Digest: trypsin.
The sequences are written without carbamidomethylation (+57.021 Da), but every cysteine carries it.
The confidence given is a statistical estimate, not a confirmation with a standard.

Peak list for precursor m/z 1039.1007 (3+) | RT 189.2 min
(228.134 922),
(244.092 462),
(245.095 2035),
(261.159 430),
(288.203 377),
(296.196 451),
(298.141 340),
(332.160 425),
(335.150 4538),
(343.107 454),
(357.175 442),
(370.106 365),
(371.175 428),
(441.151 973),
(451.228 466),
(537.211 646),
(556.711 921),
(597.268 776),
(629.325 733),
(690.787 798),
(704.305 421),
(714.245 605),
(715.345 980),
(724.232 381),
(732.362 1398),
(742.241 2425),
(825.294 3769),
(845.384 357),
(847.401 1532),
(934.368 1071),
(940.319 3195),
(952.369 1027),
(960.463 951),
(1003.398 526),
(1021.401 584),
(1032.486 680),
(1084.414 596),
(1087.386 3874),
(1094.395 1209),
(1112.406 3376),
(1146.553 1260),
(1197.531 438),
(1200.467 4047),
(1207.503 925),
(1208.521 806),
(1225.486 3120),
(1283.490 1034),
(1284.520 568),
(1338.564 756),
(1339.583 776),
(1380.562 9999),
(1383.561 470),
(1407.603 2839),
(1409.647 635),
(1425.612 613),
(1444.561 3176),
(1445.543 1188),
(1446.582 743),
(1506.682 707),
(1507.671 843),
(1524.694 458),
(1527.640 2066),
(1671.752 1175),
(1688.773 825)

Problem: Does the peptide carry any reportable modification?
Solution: Yes, it is modified: oxidation on M16.

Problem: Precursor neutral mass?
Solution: Neutral mass: 3114.280 Da; formula: (m/z − 1.00728) × 3.

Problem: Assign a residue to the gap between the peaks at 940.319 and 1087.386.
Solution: A difference of 147.067 is observed; it matches phenylalanine (F), residue mass 147.068.

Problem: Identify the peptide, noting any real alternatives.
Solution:
1) EACEDHPLCIISVFPM[+15.9949]LFDCQSDCR: 90%

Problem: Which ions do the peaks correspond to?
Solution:
* 245.095 = internal PM[+15.9949]
* 261.159 = internal LF
* 335.150 = y2
* 343.107 = b3-H2O
* 371.175 = internal PLC
* 537.211 = y4
* 556.711 = b9 2+
* 704.305 = b12-H2O 2+
* 714.245 = a6
* 724.232 = b6-H2O
* 742.241 = b6
* 825.294 = y6
* 934.368 = b8-H2O
* 940.319 = y7
* 952.369 = b8
* 1084.414 = a9
* 1087.386 = y8
* 1094.395 = b9-H2O
* 1112.406 = b9
* 1200.467 = y9
* 1207.503 = b10-H2O
* 1225.486 = b10
* 1338.564 = b11
* 1380.562 = y11-CH4SO
* 1407.603 = b12-H2O
* 1425.612 = b12
* 1444.561 = y11
* 1506.682 = b13-H2O
* 1524.694 = b13
* 1671.752 = b14

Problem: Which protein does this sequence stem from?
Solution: protein disulfide-isomerase (A0A3Q0KSZ2), residues 274 to 298.

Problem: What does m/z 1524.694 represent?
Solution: m/z 1524.694 is labelled b13, which refers to the first 13 residues (EACEDHPLCIISV), charge 1+.